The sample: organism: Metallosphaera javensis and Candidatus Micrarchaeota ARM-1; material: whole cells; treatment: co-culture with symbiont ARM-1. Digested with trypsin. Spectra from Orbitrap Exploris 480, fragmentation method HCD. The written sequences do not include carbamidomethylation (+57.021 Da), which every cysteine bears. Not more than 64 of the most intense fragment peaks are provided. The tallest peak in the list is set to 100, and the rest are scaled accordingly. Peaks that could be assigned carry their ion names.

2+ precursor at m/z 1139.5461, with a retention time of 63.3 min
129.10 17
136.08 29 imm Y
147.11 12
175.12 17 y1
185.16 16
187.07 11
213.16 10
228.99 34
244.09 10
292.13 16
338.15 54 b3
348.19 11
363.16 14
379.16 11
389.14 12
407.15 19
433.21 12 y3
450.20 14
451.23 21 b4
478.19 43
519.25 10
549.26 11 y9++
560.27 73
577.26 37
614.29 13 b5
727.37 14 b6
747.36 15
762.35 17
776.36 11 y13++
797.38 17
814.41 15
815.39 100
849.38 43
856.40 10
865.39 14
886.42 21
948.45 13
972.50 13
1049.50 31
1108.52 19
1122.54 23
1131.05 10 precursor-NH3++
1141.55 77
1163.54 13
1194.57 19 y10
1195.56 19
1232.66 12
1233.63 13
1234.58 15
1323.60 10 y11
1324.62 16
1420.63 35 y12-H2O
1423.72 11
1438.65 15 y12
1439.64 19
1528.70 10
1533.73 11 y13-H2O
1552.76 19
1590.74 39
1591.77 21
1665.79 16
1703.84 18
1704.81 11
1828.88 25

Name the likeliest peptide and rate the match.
{"EAHIYLLDEPSSYLDVEER": "98%"}